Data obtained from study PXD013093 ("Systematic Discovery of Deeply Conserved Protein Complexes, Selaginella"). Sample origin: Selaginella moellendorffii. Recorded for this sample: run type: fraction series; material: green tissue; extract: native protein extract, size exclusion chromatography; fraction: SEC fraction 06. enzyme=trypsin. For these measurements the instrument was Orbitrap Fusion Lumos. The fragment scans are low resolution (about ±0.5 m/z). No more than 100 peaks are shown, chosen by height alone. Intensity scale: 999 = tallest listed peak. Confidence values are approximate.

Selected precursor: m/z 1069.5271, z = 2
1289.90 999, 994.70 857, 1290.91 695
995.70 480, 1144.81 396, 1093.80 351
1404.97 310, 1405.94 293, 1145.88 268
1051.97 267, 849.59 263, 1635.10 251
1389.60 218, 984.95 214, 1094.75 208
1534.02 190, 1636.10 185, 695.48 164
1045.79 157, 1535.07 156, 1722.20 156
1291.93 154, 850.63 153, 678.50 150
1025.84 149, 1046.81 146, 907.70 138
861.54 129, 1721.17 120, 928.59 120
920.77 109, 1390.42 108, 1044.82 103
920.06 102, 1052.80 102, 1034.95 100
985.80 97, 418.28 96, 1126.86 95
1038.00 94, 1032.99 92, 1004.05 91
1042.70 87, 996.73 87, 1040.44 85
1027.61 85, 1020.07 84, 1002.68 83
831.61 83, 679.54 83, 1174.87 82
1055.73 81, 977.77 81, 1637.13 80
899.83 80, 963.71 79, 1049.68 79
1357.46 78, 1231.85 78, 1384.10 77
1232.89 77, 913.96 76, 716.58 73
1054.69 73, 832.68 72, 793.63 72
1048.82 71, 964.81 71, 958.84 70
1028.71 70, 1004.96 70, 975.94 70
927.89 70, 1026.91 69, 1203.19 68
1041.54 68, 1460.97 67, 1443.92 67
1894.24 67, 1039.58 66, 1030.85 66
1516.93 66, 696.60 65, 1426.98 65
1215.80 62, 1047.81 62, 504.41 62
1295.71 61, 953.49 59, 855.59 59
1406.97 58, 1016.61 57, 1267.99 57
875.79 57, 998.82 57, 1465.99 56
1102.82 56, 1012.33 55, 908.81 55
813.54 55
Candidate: GILGYTEDPVVSNDFIGDAR
Conf.: 0.99
PTMs: none
Mass error: +3.2 ppm
Bonds covered: 12 of 19
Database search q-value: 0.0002
Residues the ladder does not order: G1-I2, L3-G4, P9-V10, F15-I16, G17-R20
Explained peaks: 678.50 is y6, 793.63 is y7, 907.70 is y8, 994.70 is y9, 1093.80 is y10, 1289.90 is y12, 1404.97 is y13, 1534.02 is y14, 1635.10 is y15, 899.83 is y16(2+), 984.95 is y18(2+), 504.41 is b5, 849.59 is b8, 1045.79 is b10, 1144.81 is b11, 1231.85 is b12, 1460.97 is b14, 1721.17 is b16, 1174.87 is y11-18, 1516.93 is y14-17, 716.58 is b7-18, 831.61 is b8-18, 928.59 is b9-18, 1126.86 is b11-18, 1443.92 is b14-17, 679.54 is y6 M+1, 850.63 is b8 M+1, 908.81 is y8 M+1, 995.70 is y9 M+1, 1094.75 is y10 M+1, 1145.88 is b11 M+1, 1290.91 is y12 M+1, 1405.94 is y13 M+1, 1535.07 is y14 M+1, 1636.10 is y15 M+1, 1722.20 is b16 M+1